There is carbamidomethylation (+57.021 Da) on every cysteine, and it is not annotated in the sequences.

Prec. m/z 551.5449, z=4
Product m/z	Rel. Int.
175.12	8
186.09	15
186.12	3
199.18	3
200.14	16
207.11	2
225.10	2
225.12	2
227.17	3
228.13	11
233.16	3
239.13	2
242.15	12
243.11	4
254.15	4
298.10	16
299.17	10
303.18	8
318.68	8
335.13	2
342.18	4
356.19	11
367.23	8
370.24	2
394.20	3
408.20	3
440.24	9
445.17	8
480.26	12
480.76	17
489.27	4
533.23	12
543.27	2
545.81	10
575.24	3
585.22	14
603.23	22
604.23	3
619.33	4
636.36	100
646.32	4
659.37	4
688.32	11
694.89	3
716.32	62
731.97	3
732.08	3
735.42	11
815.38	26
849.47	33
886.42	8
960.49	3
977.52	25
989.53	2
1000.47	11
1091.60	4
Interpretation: CHFSALVANIIQNVPVHQR 0.99
Precursor mass error: +1.1 ppm; Protein: FRY like transcription coactivator (Fryl, F8VQ05); Position in protein: 1043-1061; Species: Mus musculus; Measured neutral mass: 2202.150 Da
Interpreted peaks: y1 at 175.12, int AN at 186.09, int II-CO at 199.18, int NI-CO at 200.14, int II at 227.17, int NI at 228.13, int IQ at 242.15, int QN at 243.11, b2 at 298.10, int ANI at 299.17, y2 at 303.18, y5 2+ at 318.68, int QNV at 342.18, int IQN at 356.19, b7 2+ at 408.20, y3 at 440.24, b3 at 445.17, y8-NH3 2+ at 480.76, y8 2+ at 489.27, y9 2+ at 545.81, a5 at 575.24, b5-H2O at 585.22, b5 at 603.23, y5-NH3 at 619.33, y5 at 636.36, y11 2+ at 659.37, a6 at 688.32, y12 2+ at 694.89, b6 at 716.32, y6 at 735.42, b7 at 815.38, y7 at 849.47, b8 at 886.42, y8-NH3 at 960.49, y8 at 977.52, b9 at 1000.47

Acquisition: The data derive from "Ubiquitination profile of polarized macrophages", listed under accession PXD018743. The sample was sourced from Mus musculus. The sample: material: macrophages; treatment: vehicle (PBS); extract: K-ε-GG ubiquitin remnant peptide enrichment. enzyme=trypsin. Data were collected with HCD fragmentation on Q Exactive.